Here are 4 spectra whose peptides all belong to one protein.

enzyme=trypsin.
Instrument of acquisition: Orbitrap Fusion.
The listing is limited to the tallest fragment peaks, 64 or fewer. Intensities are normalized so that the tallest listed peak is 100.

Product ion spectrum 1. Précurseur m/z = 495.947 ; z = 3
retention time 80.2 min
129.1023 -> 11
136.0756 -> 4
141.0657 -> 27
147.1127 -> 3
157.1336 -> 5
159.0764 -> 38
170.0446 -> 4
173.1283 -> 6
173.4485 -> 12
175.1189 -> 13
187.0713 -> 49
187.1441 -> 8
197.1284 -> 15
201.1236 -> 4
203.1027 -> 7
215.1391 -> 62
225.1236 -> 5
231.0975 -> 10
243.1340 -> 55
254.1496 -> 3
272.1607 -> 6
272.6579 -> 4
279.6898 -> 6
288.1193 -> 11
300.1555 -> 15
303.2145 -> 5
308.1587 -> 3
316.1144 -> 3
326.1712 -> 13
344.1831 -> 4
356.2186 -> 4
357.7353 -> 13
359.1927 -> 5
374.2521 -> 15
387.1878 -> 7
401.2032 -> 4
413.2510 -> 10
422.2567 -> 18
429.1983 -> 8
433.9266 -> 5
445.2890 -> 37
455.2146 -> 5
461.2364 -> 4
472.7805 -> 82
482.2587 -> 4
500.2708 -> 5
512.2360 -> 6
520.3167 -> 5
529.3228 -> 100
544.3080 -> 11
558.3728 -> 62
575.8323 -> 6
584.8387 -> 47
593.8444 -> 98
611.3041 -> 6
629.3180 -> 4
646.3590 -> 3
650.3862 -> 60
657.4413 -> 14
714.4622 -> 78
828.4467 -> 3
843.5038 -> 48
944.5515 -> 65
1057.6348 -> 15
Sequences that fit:
  GEIEITEGVIAAKR (confidence 99%)
Fragment ions: {"y1": 175.1189, "y2": 303.2145, "y3": 374.2521, "y4": 445.2890, "y5": 558.3728, "y5(2+)": 279.6898, "y6": 657.4413, "y7": 714.4622, "y7(2+)": 357.7353, "y8": 843.5038, "y8(2+)": 422.2567, "y9": 944.5515, "y9(2+)": 472.7805, "y10": 1057.6348, "y10(2+)": 529.3228, "y11(2+)": 593.8444, "y12(2+)": 650.3862, "y12(3+)": 433.9266, "b2": 187.0713, "b3": 300.1555, "b4": 429.1983, "y8-H2O(2+)": 413.2510, "y10-H2O(2+)": 520.3167, "y11-H2O(2+)": 584.8387, "a2": 159.0764, "a3": 272.1607, "a4": 401.2032, "IT-CO internal": 187.1441, "IT-H2O internal": 197.1284, "TE-CO internal": 203.1027, "IT internal": 215.1391, "EI-H2O internal": 225.1236, "TE internal": 231.0975, "EI internal": 243.1340, "TEG internal": 288.1193, "EIT-H2O internal": 326.1712, "EIT internal": 344.1831, "IEI internal": 356.2186, "TEGV internal": 387.1878}

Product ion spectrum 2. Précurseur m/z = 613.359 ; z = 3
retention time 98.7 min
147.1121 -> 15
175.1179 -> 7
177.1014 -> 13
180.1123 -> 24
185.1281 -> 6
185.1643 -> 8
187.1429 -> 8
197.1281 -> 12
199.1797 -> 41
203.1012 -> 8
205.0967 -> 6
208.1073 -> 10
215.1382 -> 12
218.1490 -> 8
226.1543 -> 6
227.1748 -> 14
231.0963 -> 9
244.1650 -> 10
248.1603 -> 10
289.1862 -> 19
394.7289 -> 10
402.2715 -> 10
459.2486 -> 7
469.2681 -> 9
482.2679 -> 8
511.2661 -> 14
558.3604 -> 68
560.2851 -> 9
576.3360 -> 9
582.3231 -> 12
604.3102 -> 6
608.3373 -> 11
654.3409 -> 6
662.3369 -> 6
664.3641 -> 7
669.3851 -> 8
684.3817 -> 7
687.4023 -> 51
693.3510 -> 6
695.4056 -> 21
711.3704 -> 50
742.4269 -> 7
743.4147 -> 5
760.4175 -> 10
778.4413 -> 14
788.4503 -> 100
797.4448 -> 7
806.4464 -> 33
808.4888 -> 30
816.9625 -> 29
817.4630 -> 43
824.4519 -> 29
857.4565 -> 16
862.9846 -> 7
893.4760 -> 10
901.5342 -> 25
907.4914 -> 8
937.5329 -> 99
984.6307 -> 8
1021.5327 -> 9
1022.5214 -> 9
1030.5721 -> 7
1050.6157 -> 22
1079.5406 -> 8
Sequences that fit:
  IIGPKGEIEITEGVIAAK (confidence 99%)
Fragment ions: {"y1": 147.1121, "y2": 218.1490, "y3": 289.1862, "y4": 402.2715, "y6": 558.3604, "y7": 687.4023, "y8": 788.4503, "y8(2+)": 394.7289, "y9": 901.5342, "y10": 1030.5721, "y16(2+)": 806.4464, "y17(2+)": 862.9846, "b2": 227.1748, "b7": 695.4056, "b8": 808.4888, "b9": 937.5329, "b9(2+)": 469.2681, "b10": 1050.6157, "b11(2+)": 576.3360, "y7-H2O": 669.3851, "y16-H2O(2+)": 797.4448, "a2": 199.1797, "IA internal": 185.1281, "IT-CO internal": 187.1429, "IT-H2O internal": 197.1281, "TE-CO internal": 203.1012, "IT internal": 215.1382, "PK internal": 226.1543, "TE internal": 231.0963, "PKGEIE internal": 654.3409}

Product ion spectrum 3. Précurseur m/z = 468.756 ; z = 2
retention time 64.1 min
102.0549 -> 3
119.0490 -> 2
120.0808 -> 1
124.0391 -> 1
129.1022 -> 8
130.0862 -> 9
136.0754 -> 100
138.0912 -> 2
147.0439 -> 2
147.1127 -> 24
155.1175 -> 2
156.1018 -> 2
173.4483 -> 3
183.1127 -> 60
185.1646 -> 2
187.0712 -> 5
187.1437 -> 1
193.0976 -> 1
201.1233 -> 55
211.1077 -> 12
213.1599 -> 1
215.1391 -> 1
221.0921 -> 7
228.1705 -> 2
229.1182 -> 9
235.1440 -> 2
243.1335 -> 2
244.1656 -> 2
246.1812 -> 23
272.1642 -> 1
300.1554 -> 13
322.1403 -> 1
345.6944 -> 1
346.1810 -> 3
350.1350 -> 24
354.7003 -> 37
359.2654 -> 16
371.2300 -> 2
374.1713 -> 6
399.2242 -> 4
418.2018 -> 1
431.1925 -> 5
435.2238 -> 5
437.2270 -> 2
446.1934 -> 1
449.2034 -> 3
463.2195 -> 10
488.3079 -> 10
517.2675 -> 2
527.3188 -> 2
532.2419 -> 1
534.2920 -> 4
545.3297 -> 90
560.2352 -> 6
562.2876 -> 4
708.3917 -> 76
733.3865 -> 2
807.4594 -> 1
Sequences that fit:
  EVYGEIVK (confidence 99%)
Fragment ions: {"y1": 147.1127, "y2": 246.1812, "y3": 359.2654, "y4": 488.3079, "y5": 545.3297, "y6": 708.3917, "y6(2+)": 354.7003, "y7": 807.4594, "b2": 229.1182, "b4": 449.2034, "y1-H2O": 129.1022, "y1-NH3": 130.0862, "y2-H2O": 228.1705, "y5-H2O": 527.3188, "y6-H2O(2+)": 345.6944, "b2-H2O": 211.1077, "b3-H2O": 374.1713, "b4-H2O": 431.1925, "b5-H2O": 560.2352, "a1": 102.0549, "a2": 201.1233, "IV-CO internal": 185.1646, "GE internal": 187.0712, "YG-CO internal": 193.0976, "IV internal": 213.1599, "EI-CO internal": 215.1391, "YG internal": 221.0921, "EI internal": 243.1335, "GEI internal": 300.1554, "YGE internal": 350.1350, "GEIV internal": 399.2242, "YGEI internal": 463.2195, "imm(Y)": 136.0754}

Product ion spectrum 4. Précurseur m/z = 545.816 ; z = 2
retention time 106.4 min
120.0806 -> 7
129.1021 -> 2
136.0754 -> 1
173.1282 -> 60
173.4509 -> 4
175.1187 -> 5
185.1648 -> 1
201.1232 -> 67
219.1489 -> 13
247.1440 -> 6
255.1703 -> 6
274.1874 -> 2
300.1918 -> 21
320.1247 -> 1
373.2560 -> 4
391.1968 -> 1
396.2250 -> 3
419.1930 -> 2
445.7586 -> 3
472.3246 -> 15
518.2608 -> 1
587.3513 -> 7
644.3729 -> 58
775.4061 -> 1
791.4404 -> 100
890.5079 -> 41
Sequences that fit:
  SLVFGDVVVR (confidence 99%)
Fragment ions: {"y1": 175.1187, "y2": 274.1874, "y3": 373.2560, "y4": 472.3246, "y5": 587.3513, "y6": 644.3729, "y7": 791.4404, "y7(2+)": 396.2250, "y8": 890.5079, "y8(2+)": 445.7586, "b2": 201.1232, "b3": 300.1918, "a2": 173.1282, "VF-CO internal": 219.1489, "VF internal": 247.1440, "FGD internal": 320.1247, "VFGD internal": 419.1930, "imm(F)": 120.0806}

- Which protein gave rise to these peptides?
  Phosphate propanoyltransferase (CLOSTASPAR_02636, C0D055, [Clostridium] asparagiforme).

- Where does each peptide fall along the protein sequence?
  IIGPKGEIEITEGVIAAK (101-118), GEIEITEGVIAAKR (106-119), SLVFGDVVVR (149-158), EVYGEIVK (182-189).

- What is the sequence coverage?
  37 out of 189 residues (20%).